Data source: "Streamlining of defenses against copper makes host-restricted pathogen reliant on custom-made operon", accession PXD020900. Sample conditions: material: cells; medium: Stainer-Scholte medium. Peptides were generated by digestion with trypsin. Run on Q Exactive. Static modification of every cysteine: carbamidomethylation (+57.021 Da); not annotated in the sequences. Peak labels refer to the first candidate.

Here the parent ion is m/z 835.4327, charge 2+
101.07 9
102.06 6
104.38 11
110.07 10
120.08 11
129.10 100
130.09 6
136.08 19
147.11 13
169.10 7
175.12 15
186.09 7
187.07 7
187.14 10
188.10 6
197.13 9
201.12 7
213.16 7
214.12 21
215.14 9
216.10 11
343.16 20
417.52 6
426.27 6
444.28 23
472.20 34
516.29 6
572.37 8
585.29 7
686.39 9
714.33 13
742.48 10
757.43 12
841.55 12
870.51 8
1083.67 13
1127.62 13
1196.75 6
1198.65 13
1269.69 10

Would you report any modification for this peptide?
No, nothing to report.

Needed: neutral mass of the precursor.
1668.851 Da, which is the difference m/z − 1.00728 multiplied by 2.

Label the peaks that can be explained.
y1 175.12, y5 516.29, y7 686.39, y8 757.43, y9 870.51, y11 1127.62, y12 1198.65, y13 1269.69, b2 216.10, a2 188.10, imm Q 101.07, imm E 102.06

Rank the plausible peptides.
NTGQAAQEIAGLAQAAR
Reliability: secure, 99%

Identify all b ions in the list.
b2.